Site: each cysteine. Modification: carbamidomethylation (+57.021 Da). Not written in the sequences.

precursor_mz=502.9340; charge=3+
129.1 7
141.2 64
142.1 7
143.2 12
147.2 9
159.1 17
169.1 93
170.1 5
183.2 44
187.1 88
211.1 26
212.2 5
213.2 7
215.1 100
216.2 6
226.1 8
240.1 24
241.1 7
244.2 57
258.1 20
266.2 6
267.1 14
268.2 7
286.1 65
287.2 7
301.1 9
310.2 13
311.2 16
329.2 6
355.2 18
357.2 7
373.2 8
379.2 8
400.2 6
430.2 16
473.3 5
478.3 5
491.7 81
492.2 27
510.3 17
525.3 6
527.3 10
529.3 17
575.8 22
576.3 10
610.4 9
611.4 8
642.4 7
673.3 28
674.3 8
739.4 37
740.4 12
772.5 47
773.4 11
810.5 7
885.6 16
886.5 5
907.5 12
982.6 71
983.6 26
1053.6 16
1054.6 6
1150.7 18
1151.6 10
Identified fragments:
- 129.1: y1-H2O+
- 147.2: y1+
- 187.1: a2+
- 215.1: b2+
- 226.1: y2-H2O+
- 244.2: y2+
- 258.1: a3+
- 286.1: b3+
- 329.2: a4+
- 355.2: y3-H2O+
- 357.2: b4+
- 373.2: y3+
- 491.7: y8++
- 510.3: y4+
- 525.3: b6+
- 527.3: y9++
- 575.8: y10++
- 673.3: y5+
- 674.3: y5+ iso1
- 772.5: y6+
- 773.4: y6+ iso1
- 885.6: y7+
- 886.5: y7+ iso1
- 982.6: y8+
- 983.6: y8+ iso1
- 1053.6: y9+
- 1054.6: y9+ iso1
- 1150.7: y10+
- 1151.6: y10+ iso1
Proposed peptide: VDAAPAPIVYHEPK
Estimated probability: 99%
Close rivals: none
Matched intensity: 58%
Backbone bonds with an ion: 12 of 13
Precursor neutral mass: 1505.780 Da
Residues whose order the peaks leave open: V1-D2

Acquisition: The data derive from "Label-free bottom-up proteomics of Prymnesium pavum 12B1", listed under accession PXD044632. Organism of origin: Prymnesium parvum. Conditions of this sample: strain: 12B1; material: lyophilized cell pellet; extract: tryptic peptides (urea/SDS lysate). Protein cleavage by trypsin. Fragmentation: HCD; instrument: Orbitrap Fusion. Low-resolution MS/MS; allow 0.5 m/z on fragment masses.